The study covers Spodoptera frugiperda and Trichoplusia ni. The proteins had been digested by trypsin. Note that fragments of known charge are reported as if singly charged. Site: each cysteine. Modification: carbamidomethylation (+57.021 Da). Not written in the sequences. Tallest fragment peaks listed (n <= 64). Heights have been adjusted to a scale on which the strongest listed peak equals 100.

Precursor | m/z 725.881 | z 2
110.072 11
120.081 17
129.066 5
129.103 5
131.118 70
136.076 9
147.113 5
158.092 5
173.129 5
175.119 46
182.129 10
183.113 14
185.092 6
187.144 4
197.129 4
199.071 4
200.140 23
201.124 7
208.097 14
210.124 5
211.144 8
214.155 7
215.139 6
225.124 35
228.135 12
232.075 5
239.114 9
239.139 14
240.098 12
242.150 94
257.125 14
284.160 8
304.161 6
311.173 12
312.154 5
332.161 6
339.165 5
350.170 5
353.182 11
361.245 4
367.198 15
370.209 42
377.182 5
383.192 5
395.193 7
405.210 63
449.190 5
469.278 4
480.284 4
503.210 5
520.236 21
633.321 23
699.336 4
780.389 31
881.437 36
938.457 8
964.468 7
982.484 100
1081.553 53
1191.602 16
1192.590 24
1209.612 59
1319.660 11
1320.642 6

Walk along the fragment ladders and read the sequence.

The neutral mass is 1449.747 Da for the 2+ precursor at m/z 725.881.

With water plus a proton (19.018) as the starting point, the y ladder from the C-terminus reads:
y1 175.119: +156.101 = R
y2 304.161: +129.042 = E
y3 405.210: +101.049 = T
y4 520.236: +115.026 = D
y5 633.321: +113.085 = L/I
y6 780.389: +147.068 = F
y7 881.437: +101.048 = T
y8 982.484: +101.047 = T
y9 1081.553: +99.069 = V
y10 1209.612: +128.059 = Q
Final y -> MH+: 241.14 = a gap that fits L/I + Q (order open)

The b series is read from the N-terminus and starts from a proton (1.007):
b2 242.150: +241.143 = a gap that fits L/I + Q (order open)
b3 370.209: +128.059 = Q
b4 469.278: +99.069 = V

What the steps support is [241.143 Da]QVTTFLDTER; they leave the rest open. Each L may be isoleucine.

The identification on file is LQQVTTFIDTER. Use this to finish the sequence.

The gap of 241.143 is LQ, calculated 241.143.
Peptide mass: 1449.746 Da (calculated).

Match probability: 0.99
Assignments:
imm F	120.081
y(1)-NH3	158.092
int VT-CO	173.129
y(1)	175.119
int VT-H2O	183.113
int QV-CO	200.140
int VT	201.124
a(2)	214.155
b(2)-NH3	225.124
int QV	228.135
b(2)	242.150
int QQ	257.125
y(2)	304.161
int TTF-H2O	332.161
int TTF	350.170
b(3)-NH3	353.182
b(3)	370.209
y(3)	405.210
b(4)	469.278
y(4)-NH3	503.210
y(4)	520.236
y(5)	633.321
y(6)	780.389
y(7)	881.437
y(8)-H2O	964.468
y(8)	982.484
y(9)	1081.553
y(10)-H2O	1191.602
y(10)-NH3	1192.590
y(10)	1209.612
y(11)-H2O	1319.660
y(11)-NH3	1320.642